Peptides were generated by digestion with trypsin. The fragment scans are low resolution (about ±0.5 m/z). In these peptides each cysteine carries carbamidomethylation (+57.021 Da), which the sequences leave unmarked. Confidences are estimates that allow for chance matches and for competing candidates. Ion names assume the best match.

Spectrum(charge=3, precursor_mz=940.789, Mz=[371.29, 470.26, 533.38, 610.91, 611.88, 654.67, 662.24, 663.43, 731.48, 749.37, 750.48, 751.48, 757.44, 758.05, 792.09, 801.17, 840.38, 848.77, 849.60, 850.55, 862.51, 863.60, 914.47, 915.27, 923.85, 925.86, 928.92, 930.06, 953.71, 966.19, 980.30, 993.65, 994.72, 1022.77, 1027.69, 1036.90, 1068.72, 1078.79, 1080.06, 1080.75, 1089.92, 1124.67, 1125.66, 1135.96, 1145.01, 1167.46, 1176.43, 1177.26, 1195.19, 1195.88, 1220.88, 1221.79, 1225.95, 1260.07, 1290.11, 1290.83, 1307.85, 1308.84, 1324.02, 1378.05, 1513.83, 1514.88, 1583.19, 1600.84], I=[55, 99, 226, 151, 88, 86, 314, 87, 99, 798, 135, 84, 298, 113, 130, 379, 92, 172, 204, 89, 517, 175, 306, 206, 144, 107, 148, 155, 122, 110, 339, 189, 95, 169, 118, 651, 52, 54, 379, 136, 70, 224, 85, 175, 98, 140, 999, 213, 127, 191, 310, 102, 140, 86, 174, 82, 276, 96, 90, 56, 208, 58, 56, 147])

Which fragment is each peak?
ion	m/z
y(4)	533.38
y(6) +SE	749.37
y(7) +L	862.51
y(8) +M	993.65
y(9) +M	1124.67
y(12) +PYE	1513.83
y(12)(2+)	757.44
y(13) +S	1600.84
y(13)(2+)	801.17
y(20)(2+)	1176.43
y(21)(2+) +V	1225.95
y(22)(2+) +Q	1290.11
b(3) +LEQ	371.29
b(4) +V	470.26
b(8)	953.71
b(11) +PGI	1220.88
b(11)(2+)	610.91
b(12) +S	1307.85
b(12)(2+)	654.67
b(16)(2+)	914.47
b(17)(2+) +M	980.30
b(18)(2+) +L	1036.90
b(19)(2+) +S	1080.06
b(20)(2+) +E	1145.01
b(21)(2+) +T	1195.19
b(23)(2+) +QE	1324.02
y(6)-H2O	731.48
y(13)-H2O(2+)	792.09
b(12)-NH3	1290.83
b(18)-H2O(2+)	1027.69
y(6) M+1	750.48
y(7) M+1	863.60
y(8) M+1	994.72
y(9) M+1	1125.66
b(11) M+1	1221.79
b(12) M+1	1308.84
y(12) M+1	1514.88

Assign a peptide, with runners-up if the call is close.
LEQVPTREPGISPYEMMLSETQER - 99%

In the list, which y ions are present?
y4, y6, y7, y8, y9, y12, y13, y20, y21 and y22.